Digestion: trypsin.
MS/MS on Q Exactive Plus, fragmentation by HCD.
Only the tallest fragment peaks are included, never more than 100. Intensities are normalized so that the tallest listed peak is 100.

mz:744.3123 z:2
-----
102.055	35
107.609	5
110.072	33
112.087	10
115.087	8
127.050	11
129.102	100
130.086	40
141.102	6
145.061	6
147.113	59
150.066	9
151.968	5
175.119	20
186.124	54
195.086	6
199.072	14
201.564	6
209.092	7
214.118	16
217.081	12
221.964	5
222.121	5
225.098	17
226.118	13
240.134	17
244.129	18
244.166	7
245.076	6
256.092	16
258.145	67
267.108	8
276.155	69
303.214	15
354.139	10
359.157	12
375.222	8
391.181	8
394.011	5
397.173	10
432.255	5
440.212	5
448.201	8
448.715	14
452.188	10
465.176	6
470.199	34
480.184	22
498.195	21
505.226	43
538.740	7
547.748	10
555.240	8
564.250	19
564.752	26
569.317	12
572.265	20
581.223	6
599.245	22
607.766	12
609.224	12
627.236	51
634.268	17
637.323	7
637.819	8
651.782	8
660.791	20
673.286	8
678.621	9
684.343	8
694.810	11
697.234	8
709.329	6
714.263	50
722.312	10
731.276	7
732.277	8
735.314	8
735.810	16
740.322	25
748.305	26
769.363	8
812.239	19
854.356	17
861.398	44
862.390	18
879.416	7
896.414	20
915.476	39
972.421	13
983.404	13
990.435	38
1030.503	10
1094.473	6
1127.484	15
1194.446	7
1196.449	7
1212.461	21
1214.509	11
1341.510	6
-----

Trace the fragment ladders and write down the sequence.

From precursor m/z 744.3123 and charge 2+, the neutral mass comes to 1486.610 Da.

The y series goes from the C-terminus, and its starting value is water plus a proton (19.018):
y1 147.113: +128.095 = K
y2 276.155: +129.042 = E
y3 391.181: +115.026 = D
y4 448.201: +57.020 = G
y5 505.226: +57.025 = G
y6 634.268: +129.042 = E
y7 748.305: +114.037 = N
y8 861.398: +113.093 = L/I
y9 990.435: +129.037 = E
y10 1127.484: +137.049 = H
y11 1214.509: +87.025 = S
What is left from the last y ion to MH+: 273.11 = possibly C(+57.02) + L/I, or S + W (order not shown)

Stepping through the b ions from the N-terminus, beginning from a proton (1.007):
b2 145.061: +144.054 = possibly G + S (order not shown)
b? 498.195: +353.134 = an unassigned stretch
b? 627.236: +129.041 = E
b? 740.322: +113.086 = L/I
b? 854.356: +114.034 = N
b? 983.404: +129.048 = E
b? 1212.461: +229.057 = possibly D + N (order not shown)
b? 1341.510: +129.049 = E
MH+ less water exceeds the last b ion by 128.10, corresponding to K

From b 145.061, y 1214.509 and the neutral mass: 129.05 = E

So far the sequence reads {144.054}ESHELNEGGDEK, with masses in place of the unread parts. L = Leu or Ile.

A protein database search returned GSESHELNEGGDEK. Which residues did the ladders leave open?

144.054 Da is GS, whose residues add up to 144.053.
Its calculated mass is 1486.617 Da, and the precursor gives 1486.610.

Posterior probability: 0.99
Peaks accounted for: y1-H2O (129.102), y2 (276.155), y2-H2O (258.145), y1 (147.113), b6 (627.236), y8 (861.398), y5 (505.226), y1-NH3 (130.086), y9 (990.435), imm. E (102.055), a5 (470.199), imm. H (110.072), y7 (748.305), y10²⁺ iso1 (564.752), b7 (740.322), y11-NH3²⁺ (599.245), b5-H2O (480.184), b5 (498.195), b12 (1212.461), y10²⁺ (564.250), int. SH (225.098), b8 (854.356), y6 (634.268), precursor-NH3²⁺ (735.810), b3-H2O (256.092), y10 (1127.484), int. SE-H2O (199.072), b9 (983.404), y9-H2O (972.421), b6-H2O (609.224), int. SE (217.081), y11²⁺ (607.766), y11 (1214.509), b2-H2O (127.050), b7-H2O (722.312), int. ESH (354.139), int. HE (267.108), precursor-H2O²⁺ (735.314), y10-H2O²⁺ (555.240), y3 (391.181), y4 (448.201), y7-NH3 (731.276), b12-H2O (1194.446), int. DE (245.076), b13 (1341.510), b2 (145.061)